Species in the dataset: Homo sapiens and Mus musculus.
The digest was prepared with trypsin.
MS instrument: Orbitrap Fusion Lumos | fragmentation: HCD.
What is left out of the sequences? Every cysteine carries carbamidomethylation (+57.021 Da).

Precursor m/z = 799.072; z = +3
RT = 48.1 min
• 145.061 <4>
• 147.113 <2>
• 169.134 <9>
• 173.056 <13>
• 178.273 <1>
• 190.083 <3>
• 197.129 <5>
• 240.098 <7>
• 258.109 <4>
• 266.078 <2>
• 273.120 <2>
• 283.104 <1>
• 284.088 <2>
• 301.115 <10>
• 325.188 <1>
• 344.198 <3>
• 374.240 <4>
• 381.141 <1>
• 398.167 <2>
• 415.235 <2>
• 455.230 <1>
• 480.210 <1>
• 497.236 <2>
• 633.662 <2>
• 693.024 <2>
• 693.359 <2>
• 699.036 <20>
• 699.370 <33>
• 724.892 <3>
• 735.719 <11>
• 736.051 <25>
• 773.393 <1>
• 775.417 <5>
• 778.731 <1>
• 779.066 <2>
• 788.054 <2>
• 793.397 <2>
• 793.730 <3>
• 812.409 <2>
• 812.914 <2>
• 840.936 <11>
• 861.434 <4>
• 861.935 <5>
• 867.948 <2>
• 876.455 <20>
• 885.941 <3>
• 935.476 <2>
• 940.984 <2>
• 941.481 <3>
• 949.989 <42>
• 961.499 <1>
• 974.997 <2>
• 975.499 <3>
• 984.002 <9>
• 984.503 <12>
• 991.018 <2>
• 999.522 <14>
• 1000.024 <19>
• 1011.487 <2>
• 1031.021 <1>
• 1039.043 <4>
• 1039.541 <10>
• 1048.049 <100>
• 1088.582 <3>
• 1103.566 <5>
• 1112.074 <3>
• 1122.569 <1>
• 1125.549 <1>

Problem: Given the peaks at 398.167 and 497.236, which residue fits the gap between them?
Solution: Taking the difference yields 99.069, in agreement with valine (V), residue mass 99.068.

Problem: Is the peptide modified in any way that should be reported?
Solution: Yes; carbamylation on the N-terminus.

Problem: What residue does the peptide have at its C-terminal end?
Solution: Lysine, written K.

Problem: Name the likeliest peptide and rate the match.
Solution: (carb)-EQPVFAMTGLRWGSFRDAGVK (prob. 90%)

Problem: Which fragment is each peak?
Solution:
145.06,a1
147.11,y1
169.13,int(PV-CO)
173.06,b1
197.13,int(PV)
273.12,a2
283.10,b2-H2O
284.09,b2-NH3
301.12,b2
325.19,int(QPV)
344.20,int(PVF)
374.24,y4
381.14,b3-NH3
398.17,b3
415.24,int(PVFA)
480.21,b4-NH3
497.24,b4
699.04,y19³⁺
699.37,y19³⁺ 13C
724.89,y13²⁺
775.42,y14²⁺
793.40,p-NH3³⁺
793.73,p-NH3³⁺ 13C
840.94,y15²⁺
867.95,y16-NH3²⁺
876.46,y16²⁺
940.98,y17-H2O²⁺
941.48,y17-NH3²⁺
949.99,y17²⁺
991.02,y18-NH3²⁺
999.52,y18²⁺
1000.02,y18²⁺ 13C
1011.49,b17²⁺
1039.04,y19-H2O²⁺
1039.54,y19-NH3²⁺
1048.05,y19²⁺
1103.57,y20-NH3²⁺
1112.07,y20²⁺
1122.57,y10